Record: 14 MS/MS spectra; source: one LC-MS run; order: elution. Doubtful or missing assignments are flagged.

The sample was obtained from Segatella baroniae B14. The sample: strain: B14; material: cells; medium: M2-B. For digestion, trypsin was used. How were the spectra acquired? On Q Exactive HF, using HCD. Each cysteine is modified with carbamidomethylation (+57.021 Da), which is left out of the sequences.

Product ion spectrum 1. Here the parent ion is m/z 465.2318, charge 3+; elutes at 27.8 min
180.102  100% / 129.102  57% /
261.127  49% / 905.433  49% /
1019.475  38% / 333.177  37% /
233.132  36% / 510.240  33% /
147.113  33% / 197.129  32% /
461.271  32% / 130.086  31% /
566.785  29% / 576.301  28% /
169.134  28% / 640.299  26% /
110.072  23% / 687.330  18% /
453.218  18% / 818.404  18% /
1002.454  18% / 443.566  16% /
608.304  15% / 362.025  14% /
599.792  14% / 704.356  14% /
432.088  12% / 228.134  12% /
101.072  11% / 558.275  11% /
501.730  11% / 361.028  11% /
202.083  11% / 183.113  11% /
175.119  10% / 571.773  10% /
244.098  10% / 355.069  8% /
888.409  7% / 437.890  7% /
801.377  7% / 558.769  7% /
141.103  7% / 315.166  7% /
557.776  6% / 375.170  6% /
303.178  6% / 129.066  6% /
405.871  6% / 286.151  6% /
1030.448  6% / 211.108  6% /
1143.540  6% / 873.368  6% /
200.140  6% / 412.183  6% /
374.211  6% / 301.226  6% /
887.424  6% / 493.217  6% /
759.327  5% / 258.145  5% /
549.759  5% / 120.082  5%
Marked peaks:
147.113 → y1
333.177 → y3
461.271 → y4
576.301 → y5
704.356 → y6
818.404 → y7
905.433 → y8
453.218 → y8++
1019.475 → y9
510.240 → y9++
566.785 → y10++
640.299 → y11++
261.127 → b2
374.211 → b3
129.102 → y1-H2O
130.086 → y1-NH3
258.145 → y2-H2O
315.166 → y3-H2O
687.330 → y6-NH3
801.377 → y7-NH3
887.424 → y8-H2O
888.409 → y8-NH3
1002.454 → y9-NH3
501.730 → y9-NH3++
557.776 → y10-H2O++
558.275 → y10-NH3++
608.304 → y11-CH4SO++
197.129 → b2-CH4SO
233.132 → a2
443.566 → precursor-CH4SO+++
200.140 → internal-LN-CO
202.083 → internal-NS
228.134 → internal-LN
375.170 → internal-M(+15.99)LN
101.072 → Imm-Q
First choice: IM(+15.99)LNSNQDKGEK isolated at M+1
Posterior probability: 0.99
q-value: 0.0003 | Measured neutral mass: 1392.674 Da (M+1 peak)

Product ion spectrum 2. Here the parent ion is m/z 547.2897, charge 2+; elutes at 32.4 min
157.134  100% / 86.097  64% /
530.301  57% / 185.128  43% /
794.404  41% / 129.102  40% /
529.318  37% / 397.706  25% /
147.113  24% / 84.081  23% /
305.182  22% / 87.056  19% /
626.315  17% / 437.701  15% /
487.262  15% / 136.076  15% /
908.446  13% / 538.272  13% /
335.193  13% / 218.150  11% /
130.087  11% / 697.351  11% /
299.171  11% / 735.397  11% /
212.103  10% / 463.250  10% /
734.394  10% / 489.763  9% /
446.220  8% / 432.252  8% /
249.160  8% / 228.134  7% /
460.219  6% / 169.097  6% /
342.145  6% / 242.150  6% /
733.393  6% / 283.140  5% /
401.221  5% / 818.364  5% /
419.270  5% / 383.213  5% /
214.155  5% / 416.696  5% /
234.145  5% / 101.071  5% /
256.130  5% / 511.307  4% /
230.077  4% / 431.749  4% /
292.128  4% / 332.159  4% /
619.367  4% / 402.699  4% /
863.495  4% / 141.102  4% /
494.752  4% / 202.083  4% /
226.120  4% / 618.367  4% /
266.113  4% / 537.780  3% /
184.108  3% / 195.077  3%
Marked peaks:
147.113 → y1
234.145 → y2
335.193 → y3
463.250 → y4
626.315 → y5
697.351 → y6
794.404 → y7
397.706 → y7++
908.446 → y8
185.128 → b2
299.171 → b3
129.102 → y1-H2O
130.087 → y1-NH3
446.220 → y4-NH3
157.134 → a2
537.780 → precursor-H2O++
538.272 → precursor-NH3++
141.102 → internal-PA-CO
169.097 → internal-PA
184.108 → internal-NP-CO
212.103 → internal-NP
228.134 → internal-IN
283.140 → internal-NPA
292.128 → internal-YQ
332.159 → internal-PAY
460.219 → internal-PAYQ
84.081 → Imm-K-NH3
86.097 → Imm-L/I
87.056 → Imm-N
101.071 → Imm-Q
136.076 → Imm-Y
First choice: AINPAYQTSK isolated at M+1
Posterior probability: 0.99
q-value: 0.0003 | Measured neutral mass: 1092.565 Da (M+1 peak)

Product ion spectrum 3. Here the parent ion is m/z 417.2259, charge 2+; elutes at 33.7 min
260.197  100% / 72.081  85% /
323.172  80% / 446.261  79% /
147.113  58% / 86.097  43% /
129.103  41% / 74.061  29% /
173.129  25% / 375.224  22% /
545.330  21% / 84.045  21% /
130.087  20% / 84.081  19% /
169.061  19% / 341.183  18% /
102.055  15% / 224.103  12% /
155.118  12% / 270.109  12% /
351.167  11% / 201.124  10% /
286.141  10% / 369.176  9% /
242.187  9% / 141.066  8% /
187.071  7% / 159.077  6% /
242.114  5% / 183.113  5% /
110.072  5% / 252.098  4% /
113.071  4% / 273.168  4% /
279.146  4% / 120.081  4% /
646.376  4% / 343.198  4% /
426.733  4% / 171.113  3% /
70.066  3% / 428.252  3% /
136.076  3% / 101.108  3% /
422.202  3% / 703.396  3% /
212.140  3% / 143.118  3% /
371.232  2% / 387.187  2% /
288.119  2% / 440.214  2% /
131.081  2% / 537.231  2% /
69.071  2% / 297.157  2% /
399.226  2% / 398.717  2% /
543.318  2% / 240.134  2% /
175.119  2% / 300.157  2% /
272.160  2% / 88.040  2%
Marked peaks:
147.113 → y1
260.197 → y2
375.224 → y3
446.261 → y4
545.330 → y5
273.168 → y5++
646.376 → y6
703.396 → y7
187.071 → b2
288.119 → b3
387.187 → b4
129.103 → y1-H2O
130.087 → y1-NH3
242.187 → y2-H2O
428.252 → y4-H2O
343.198 → y7-H2O++
169.061 → b2-H2O
270.109 → b3-H2O
369.176 → b4-H2O
440.214 → b5-H2O
102.055 → a1
159.077 → a2
143.118 → internal-VA-CO
171.113 → internal-VA
173.129 → internal-TV-CO
183.113 → internal-TV-H2O
201.124 → internal-TV
272.160 → internal-TVA
286.141 → internal-VAD
300.157 → internal-ADL
399.226 → internal-VADL
72.081 → Imm-V
74.061 → Imm-T
84.045 → Imm-E-H2O
84.081 → Imm-K-NH3
86.097 → Imm-L/I
88.040 → Imm-D
101.108 → Imm-K
First choice: EGTVADLK isolated at M+1
Posterior probability: 0.99
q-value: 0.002 | Measured neutral mass: 832.437 Da (M+1 peak)

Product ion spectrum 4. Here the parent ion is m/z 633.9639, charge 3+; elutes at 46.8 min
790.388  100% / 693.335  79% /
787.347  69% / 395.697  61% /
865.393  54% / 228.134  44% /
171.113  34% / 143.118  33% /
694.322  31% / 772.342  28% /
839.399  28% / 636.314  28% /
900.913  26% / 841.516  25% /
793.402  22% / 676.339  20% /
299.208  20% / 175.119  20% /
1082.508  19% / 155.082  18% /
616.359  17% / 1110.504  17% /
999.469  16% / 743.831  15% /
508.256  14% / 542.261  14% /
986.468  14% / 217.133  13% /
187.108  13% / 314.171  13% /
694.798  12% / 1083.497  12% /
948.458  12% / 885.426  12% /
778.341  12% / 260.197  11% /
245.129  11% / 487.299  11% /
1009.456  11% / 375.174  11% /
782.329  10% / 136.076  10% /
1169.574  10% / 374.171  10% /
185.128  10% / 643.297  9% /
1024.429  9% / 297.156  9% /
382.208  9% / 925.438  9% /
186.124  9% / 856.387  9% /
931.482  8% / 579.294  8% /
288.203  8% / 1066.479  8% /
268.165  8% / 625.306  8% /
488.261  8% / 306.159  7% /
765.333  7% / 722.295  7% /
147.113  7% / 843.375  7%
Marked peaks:
175.119 → y1
306.159 → y2
508.256 → y4
579.294 → y5
636.314 → y6
693.335 → y7
790.388 → y8
395.697 → y8++
948.458 → y10
743.831 → y15++
787.347 → y16++
865.393 → y18++
900.913 → y19++
171.113 → b2
228.134 → b3
1009.456 → b11
1110.504 → b12
778.341 → y16-H2O++
856.387 → y18-H2O++
143.118 → a2
1082.508 → a12
155.082 → internal-PG
187.108 → internal-VS
First choice: VAGVSVTSNDGTPGGATTMR plus a sodium ion in place of a proton (+21.982 Da), site not determined
Posterior probability: 0.90
Measured neutral mass: 1898.870 Da

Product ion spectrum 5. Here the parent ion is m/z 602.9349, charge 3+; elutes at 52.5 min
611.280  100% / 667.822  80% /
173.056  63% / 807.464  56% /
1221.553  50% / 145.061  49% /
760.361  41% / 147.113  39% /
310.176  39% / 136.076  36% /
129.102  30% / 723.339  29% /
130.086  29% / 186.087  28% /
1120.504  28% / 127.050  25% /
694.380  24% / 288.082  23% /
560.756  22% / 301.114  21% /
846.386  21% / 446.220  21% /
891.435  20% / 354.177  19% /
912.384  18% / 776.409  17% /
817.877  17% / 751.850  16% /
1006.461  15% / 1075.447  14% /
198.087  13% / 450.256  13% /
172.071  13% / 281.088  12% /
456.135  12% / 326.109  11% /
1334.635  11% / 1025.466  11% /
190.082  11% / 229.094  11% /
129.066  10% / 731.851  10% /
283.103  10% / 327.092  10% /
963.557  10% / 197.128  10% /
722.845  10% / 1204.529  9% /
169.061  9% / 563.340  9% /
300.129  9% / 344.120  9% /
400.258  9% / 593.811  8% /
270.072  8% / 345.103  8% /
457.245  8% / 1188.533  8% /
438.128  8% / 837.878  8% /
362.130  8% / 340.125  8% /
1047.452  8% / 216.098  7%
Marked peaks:
147.113 → y1
310.176 → y2
457.245 → y3
776.409 → y5
891.435 → y6
446.220 → y6++
1006.461 → y7
1120.504 → y8
560.756 → y8++
1221.553 → y9
611.280 → y9++
1334.635 → y10
667.822 → y10++
731.851 → y11++
760.361 → y12++
817.877 → y13++
846.386 → y14++
173.056 → b2
288.082 → b3
345.103 → b4
129.102 → y1-H2O
130.086 → y1-NH3
1204.529 → y9-NH3
722.845 → y11-H2O++
723.339 → y11-NH3++
751.850 → y12-NH3++
837.878 → y14-NH3++
270.072 → b3-H2O
327.092 → b4-H2O
456.135 → b5-NH3
145.061 → a2
186.087 → internal-GQ
198.087 → internal-TN-H2O
216.098 → internal-TN
301.114 → internal-DGQ
136.076 → Imm-Y
First choice: N(+0.98)GDGQITNDDRYFYK
Posterior probability: 0.99
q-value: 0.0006 | Measured neutral mass: 1805.783 Da

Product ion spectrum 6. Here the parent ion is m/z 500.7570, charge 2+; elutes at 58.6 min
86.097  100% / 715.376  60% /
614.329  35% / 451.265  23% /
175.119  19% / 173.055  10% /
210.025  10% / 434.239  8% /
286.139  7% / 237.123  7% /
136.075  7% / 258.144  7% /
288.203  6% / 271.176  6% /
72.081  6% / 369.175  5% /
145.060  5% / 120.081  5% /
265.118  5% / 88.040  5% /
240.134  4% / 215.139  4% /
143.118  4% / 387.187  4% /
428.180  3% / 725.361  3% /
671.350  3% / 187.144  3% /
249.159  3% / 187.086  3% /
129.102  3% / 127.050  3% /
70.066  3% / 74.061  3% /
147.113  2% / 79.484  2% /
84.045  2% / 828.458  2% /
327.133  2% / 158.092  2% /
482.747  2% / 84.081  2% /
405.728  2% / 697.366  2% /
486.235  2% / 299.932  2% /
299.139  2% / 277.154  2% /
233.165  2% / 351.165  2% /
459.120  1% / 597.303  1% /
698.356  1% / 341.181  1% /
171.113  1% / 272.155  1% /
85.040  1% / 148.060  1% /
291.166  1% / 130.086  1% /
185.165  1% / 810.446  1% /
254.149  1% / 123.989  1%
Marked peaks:
175.119 → y1
288.203 → y2
451.265 → y3
614.329 → y4
715.376 → y5
828.458 → y6
173.055 → b2
286.139 → b3
387.187 → b4
158.092 → y1-NH3
271.176 → y2-NH3
434.239 → y3-NH3
597.303 → y4-NH3
697.366 → y5-H2O
698.356 → y5-NH3
810.446 → y6-H2O
405.728 → y6-H2O++
369.175 → b4-H2O
88.040 → a1
145.060 → a2
258.144 → a3
143.118 → internal-GL-CO
171.113 → internal-GL
187.144 → internal-LT-CO
215.139 → internal-LT
237.123 → internal-TY-CO
249.159 → internal-YI-CO
265.118 → internal-TY
277.154 → internal-YI
299.139 → internal-YY-CO
327.133 → internal-YY
428.180 → internal-TYY
74.061 → Imm-T
86.097 → Imm-L/I
136.075 → Imm-Y
First choice: N(+0.98)GLTYYIR
Posterior probability: 0.98
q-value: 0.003 | Measured neutral mass: 999.499 Da

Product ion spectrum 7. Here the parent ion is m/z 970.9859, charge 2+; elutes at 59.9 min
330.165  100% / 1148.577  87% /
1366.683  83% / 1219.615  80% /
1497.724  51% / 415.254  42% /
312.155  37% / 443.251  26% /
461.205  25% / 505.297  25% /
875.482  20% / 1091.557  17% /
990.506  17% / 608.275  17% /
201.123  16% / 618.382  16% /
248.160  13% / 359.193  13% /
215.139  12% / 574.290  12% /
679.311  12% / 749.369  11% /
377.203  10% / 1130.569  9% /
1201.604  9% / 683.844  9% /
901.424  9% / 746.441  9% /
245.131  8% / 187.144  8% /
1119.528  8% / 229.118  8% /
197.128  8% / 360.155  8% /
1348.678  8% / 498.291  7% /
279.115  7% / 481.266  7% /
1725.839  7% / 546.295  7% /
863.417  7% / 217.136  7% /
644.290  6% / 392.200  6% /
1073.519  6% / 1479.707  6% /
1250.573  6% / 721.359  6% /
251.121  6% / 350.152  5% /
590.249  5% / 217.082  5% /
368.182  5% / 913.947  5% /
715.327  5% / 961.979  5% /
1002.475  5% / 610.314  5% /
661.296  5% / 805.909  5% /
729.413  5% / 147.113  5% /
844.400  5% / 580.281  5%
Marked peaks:
147.113 → y1
248.160 → y2
377.203 → y3
505.297 → y4
618.382 → y5
746.441 → y6
875.482 → y7
990.506 → y8
1091.557 → y9
1148.577 → y10
1219.615 → y11
610.314 → y11++
1366.683 → y12
683.844 → y12++
1497.724 → y13
749.369 → y13++
805.909 → y14++
1725.839 → y15
863.417 → y15++
913.947 → y16++
215.139 → b2
330.165 → b3
443.251 → b4
574.290 → b5
721.359 → b6
359.193 → y3-H2O
729.413 → y6-NH3
1130.569 → y10-H2O
1201.604 → y11-H2O
1348.678 → y12-H2O
1479.707 → y13-H2O
197.128 → b2-H2O
312.155 → b3-H2O
187.144 → a2
415.254 → a4
546.295 → a5
961.979 → precursor-NH3++
201.123 → internal-DI-CO
217.082 → internal-TD
217.136 → internal-IM-CO
229.118 → internal-DI
245.131 → internal-IM
251.121 → internal-MF-CO
279.115 → internal-MF
350.152 → internal-MFA
392.200 → internal-IMF
461.205 → internal-TDIM
First choice: ITDIMFAGTDEQLKETK isolated at M+1
Posterior probability: 0.99
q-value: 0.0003 | Measured neutral mass: 1939.957 Da (M+1 peak)

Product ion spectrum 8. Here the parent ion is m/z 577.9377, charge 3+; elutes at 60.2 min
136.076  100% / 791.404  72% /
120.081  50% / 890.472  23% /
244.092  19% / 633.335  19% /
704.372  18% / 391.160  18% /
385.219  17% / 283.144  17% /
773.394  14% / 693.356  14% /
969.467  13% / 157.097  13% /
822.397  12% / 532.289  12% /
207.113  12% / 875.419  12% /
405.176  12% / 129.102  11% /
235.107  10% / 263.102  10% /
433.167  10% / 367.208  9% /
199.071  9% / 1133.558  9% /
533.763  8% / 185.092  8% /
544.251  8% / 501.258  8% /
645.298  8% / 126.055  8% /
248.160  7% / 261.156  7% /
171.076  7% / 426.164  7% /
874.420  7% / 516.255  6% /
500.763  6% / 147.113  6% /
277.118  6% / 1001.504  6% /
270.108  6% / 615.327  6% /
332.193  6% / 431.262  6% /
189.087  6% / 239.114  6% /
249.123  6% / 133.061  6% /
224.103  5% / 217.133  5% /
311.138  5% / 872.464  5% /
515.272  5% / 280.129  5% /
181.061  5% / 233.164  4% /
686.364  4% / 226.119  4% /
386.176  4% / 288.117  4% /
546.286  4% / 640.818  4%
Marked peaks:
147.113 → y1
248.160 → y2
385.219 → y3
532.289 → y4
633.335 → y5
704.372 → y6
791.404 → y7
890.472 → y8
1133.558 → y10
640.818 → y11++
288.117 → b3
129.102 → y1-H2O
367.208 → y3-H2O
615.327 → y5-H2O
686.364 → y6-H2O
773.394 → y7-H2O
872.464 → y8-H2O
1001.504 → y9-NH3
500.763 → y9-H2O++
501.258 → y9-NH3++
199.071 → b2-H2O
270.108 → b3-H2O
433.167 → b4-H2O
189.087 → a2
207.113 → internal-AY-CO
235.107 → internal-AY
239.114 → internal-HT
244.092 → internal-DQ
249.123 → internal-TF
263.102 → internal-FD
283.144 → internal-YF-CO
311.138 → internal-YF
391.160 → internal-FDQ
426.164 → internal-YFD
120.081 → Imm-F
136.076 → Imm-Y
First choice: ESAYFDQVSATFHTK isolated at M+1
Posterior probability: 0.99
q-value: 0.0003 | Measured neutral mass: 1730.791 Da (M+1 peak)

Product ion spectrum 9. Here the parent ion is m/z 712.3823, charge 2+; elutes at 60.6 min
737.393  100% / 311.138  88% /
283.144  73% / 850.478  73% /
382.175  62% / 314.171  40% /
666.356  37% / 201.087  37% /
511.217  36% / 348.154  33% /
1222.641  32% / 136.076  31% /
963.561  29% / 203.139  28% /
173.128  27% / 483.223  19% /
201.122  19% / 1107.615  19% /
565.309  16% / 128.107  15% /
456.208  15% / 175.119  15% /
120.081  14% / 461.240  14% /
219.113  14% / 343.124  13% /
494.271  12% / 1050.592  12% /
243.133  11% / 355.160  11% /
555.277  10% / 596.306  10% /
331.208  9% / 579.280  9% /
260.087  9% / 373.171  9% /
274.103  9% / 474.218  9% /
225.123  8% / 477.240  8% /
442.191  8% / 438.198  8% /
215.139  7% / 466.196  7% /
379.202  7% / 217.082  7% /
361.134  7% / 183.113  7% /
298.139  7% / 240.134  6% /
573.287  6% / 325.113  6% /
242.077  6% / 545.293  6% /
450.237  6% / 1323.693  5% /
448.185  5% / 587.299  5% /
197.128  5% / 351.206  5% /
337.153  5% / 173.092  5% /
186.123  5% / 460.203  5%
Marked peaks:
175.119 → y1
331.208 → y3
494.271 → y4
565.309 → y5
666.356 → y6
737.393 → y7
850.478 → y8
963.561 → y9
1050.592 → y10
1107.615 → y11
1222.641 → y12
1323.693 → y13
201.122 → b2
373.171 → b4
460.203 → b5
573.287 → b6
477.240 → y4-NH3
183.113 → b2-H2O
298.139 → b3-H2O
355.160 → b4-H2O
442.191 → b5-H2O
555.277 → b6-H2O
173.128 → a2
545.293 → a6
173.092 → internal-AT
217.082 → internal-TD
242.077 → internal-DGS-H2O
260.087 → internal-DGS
274.103 → internal-TDG
361.134 → internal-TDGS
136.076 → Imm-Y
First choice: VTDGSLIATAYGVR isolated at M+1
Posterior probability: 0.99
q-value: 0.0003 | Measured neutral mass: 1422.750 Da (M+1 peak)

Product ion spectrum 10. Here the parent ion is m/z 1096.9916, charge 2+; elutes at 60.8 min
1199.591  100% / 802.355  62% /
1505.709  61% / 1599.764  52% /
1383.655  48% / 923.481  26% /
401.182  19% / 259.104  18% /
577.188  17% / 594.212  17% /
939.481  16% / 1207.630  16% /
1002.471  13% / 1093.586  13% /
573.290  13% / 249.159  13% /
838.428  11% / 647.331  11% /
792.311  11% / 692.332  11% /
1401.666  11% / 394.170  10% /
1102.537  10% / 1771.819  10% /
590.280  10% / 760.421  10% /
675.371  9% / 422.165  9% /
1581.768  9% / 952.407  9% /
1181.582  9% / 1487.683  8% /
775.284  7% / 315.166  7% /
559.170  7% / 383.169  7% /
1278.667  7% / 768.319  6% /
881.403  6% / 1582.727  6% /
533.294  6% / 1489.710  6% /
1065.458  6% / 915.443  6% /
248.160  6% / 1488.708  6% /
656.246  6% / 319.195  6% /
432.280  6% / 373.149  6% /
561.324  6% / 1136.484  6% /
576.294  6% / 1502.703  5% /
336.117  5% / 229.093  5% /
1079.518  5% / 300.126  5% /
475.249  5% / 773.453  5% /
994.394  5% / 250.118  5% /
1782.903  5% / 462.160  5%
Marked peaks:
248.160 → y2
319.195 → y3
432.280 → y4
561.324 → y5
675.371 → y6
838.428 → y7
939.481 → y8
1102.537 → y9
1199.591 → y10
1401.666 → y11
1502.703 → y12
1599.764 → y13
1771.819 → y15
259.104 → b3
422.165 → b4
594.212 → b6
792.311 → b8
994.394 → b9
1181.582 → y10-H2O
1383.655 → y11-H2O
692.332 → y11-H2O++
1581.768 → y13-H2O
1582.727 → y13-NH3
462.160 → b5-NH3
577.188 → b6-NH3
775.284 → b8-NH3
394.170 → a4
336.117 → internal-YGD
383.169 → internal-PTW(+15.99)-H2O
401.182 → internal-PTW(+15.99)
768.319 → internal-PYTYNE
First choice: SGNYGDPTW(+15.99)PYTYNELATK
Posterior probability: 0.90
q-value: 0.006 | Measured neutral mass: 2191.969 Da

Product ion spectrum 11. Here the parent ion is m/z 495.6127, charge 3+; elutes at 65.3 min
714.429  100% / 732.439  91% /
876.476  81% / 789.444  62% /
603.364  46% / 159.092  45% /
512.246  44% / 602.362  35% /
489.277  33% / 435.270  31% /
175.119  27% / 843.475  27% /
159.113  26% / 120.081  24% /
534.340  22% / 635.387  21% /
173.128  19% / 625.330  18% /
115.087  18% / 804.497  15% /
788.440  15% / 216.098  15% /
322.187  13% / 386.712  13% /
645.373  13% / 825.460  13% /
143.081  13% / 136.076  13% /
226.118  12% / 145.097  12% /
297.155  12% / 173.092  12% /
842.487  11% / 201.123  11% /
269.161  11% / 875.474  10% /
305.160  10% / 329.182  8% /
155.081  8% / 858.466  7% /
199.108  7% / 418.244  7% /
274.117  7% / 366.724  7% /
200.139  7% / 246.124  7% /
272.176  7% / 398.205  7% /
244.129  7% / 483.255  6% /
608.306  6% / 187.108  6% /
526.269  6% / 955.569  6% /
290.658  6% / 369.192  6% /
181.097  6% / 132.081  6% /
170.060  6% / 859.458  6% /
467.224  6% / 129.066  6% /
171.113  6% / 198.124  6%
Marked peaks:
175.119 → y1
322.187 → y2
435.270 → y3
534.340 → y4
635.387 → y5
732.439 → y6
366.724 → y6++
143.081 → b2
244.129 → b3
398.205 → b5
512.246 → b6
625.330 → b7
305.160 → y2-NH3
418.244 → y3-NH3
714.429 → y6-H2O
842.487 → y7-H2O
843.475 → y7-NH3
955.569 → y8-H2O
226.118 → b3-H2O
297.155 → b4-H2O
608.306 → b7-NH3
115.087 → a2
145.097 → internal-AT-CO
155.081 → internal-AT(-18.01)
171.113 → internal-PT-CO
173.092 → internal-AT
173.128 → internal-TV-CO
181.097 → internal-PT-H2O
199.108 → internal-PT
201.123 → internal-TV
120.081 → Imm-F
First choice: AATAT(-18.01)NLQPTVLFR
Posterior probability: 0.75
Also possible: other 0.25
Measured neutral mass: 1483.816 Da

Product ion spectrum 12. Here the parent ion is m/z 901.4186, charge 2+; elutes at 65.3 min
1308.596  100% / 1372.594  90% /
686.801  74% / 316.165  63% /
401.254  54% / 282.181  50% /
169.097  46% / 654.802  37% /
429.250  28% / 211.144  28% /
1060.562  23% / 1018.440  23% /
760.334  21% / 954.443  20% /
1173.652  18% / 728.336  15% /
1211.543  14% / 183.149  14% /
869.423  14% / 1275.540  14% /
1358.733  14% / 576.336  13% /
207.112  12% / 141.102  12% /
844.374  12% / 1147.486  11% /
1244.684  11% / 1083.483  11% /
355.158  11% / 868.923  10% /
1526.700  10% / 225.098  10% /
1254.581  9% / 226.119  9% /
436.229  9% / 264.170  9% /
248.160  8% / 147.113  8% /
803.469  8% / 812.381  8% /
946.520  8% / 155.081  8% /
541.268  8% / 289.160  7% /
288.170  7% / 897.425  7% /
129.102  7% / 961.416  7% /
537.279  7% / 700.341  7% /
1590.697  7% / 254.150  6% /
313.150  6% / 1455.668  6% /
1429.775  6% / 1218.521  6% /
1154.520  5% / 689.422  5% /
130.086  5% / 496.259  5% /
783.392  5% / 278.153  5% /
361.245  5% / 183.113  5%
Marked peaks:
289.160 → y3
436.229 → y4
537.279 → y5
700.341 → y6
961.416 → y9
1018.440 → y10
1147.486 → y11
1218.521 → y12
1275.540 → y13
1372.594 → y14
686.801 → y14++
760.334 → y15++
1590.697 → y16
844.374 → y17++
211.144 → b2
282.181 → b3
429.250 → b4
897.425 → y9-CH4SO
954.443 → y10-CH4SO
1154.520 → y12-CH4SO
1211.543 → y13-CH4SO
1308.596 → y14-CH4SO
654.802 → y14-CH4SO++
1455.668 → y15-CH4SO
728.336 → y15-CH4SO++
1526.700 → y16-CH4SO
812.381 → y17-CH4SO++
264.170 → b3-H2O
1083.483 → b12-H2O
183.149 → a2
401.254 → a4
868.923 → precursor-CH4SO++
226.119 → internal-PGA
316.165 → internal-PAF
869.423 → precursor-CH4SO++ M+1
First choice: IPAFPGAEGGGM(+15.99)YTFGGR isolated at M+1
Posterior probability: 0.99
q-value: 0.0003 | Measured neutral mass: 1800.823 Da (M+1 peak)

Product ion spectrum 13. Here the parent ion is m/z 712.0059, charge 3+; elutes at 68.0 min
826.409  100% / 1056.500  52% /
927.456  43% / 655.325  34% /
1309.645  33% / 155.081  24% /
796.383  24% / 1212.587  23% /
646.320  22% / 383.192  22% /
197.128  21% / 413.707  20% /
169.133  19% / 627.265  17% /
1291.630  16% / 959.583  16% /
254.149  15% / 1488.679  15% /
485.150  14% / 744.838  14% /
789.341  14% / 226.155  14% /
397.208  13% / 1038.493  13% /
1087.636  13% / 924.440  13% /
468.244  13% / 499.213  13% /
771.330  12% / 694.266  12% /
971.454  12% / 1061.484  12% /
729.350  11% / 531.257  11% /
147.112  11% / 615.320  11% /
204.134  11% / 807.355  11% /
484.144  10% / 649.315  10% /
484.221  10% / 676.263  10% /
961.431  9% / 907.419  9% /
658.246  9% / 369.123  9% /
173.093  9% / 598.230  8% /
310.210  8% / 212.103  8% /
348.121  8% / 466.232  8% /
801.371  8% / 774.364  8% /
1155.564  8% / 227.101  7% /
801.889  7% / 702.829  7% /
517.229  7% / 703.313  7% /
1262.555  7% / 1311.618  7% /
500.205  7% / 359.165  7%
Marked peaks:
147.112 → y1
397.208 → y3
468.244 → y4
615.320 → y5
729.350 → y6
826.409 → y7
413.707 → y7++
927.456 → y8
1056.500 → y9
1155.564 → y10
1212.587 → y11
1309.645 → y12
655.325 → y12++
173.093 → b2
1038.493 → y9-H2O
1291.630 → y12-H2O
646.320 → y12-H2O++
971.454 → y18-H2O++
155.081 → b2-H2O
212.103 → internal-PN
254.149 → internal-PGV
383.192 → internal-PGVE
First choice: ATSSSEM(+15.99)LPGVETPNFASYK isolated at M+2
Posterior probability: 0.60
Also possible: ATSSSEMLP(+15.99)GVETPNFASYK isolated at M+2 0.35
These differ only in where the modification sits.
Measured neutral mass: 2132.996 Da (M+2 peak)

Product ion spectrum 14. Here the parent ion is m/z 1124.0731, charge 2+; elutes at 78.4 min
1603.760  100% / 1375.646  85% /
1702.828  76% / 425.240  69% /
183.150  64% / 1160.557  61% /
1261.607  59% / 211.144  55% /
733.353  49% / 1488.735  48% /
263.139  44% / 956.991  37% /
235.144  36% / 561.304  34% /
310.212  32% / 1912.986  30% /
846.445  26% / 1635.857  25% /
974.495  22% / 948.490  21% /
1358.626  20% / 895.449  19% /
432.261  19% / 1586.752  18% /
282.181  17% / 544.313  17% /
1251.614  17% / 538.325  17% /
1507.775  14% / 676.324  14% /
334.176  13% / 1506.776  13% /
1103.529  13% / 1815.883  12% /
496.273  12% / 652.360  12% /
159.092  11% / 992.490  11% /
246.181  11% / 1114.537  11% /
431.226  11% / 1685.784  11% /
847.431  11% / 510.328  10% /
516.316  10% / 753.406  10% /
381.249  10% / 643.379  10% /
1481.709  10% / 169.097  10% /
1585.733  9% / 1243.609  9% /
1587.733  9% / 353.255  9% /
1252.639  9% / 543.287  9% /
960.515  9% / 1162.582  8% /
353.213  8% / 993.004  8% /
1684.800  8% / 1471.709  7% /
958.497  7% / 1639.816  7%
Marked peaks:
246.181 → y2
432.261 → y3
561.304 → y4
676.324 → y5
733.353 → y6
974.495 → y8
1103.529 → y9
1160.557 → y10
1261.607 → y11
1375.646 → y12
1488.735 → y13
1603.760 → y14
1702.828 → y15
956.991 → y17++
263.139 → b2
334.176 → b3
431.226 → b4
544.313 → b5
643.379 → b6
543.287 → y4-H2O
1358.626 → y12-NH3
1471.709 → y13-NH3
1684.800 → y15-H2O
1685.784 → y15-NH3
235.144 → a2
516.316 → a5
169.097 → internal-AP
183.150 → internal-PI-CO
211.144 → internal-PI
282.181 → internal-API
310.212 → internal-PIV
381.249 → internal-APIV
425.240 → internal-PIVD
538.325 → internal-PIVDL
159.092 → Imm-W
First choice: VYAPIVDLNTGEQLGDEWVK isolated at M+1
Posterior probability: 0.99
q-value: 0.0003 | Measured neutral mass: 2246.132 Da (M+1 peak)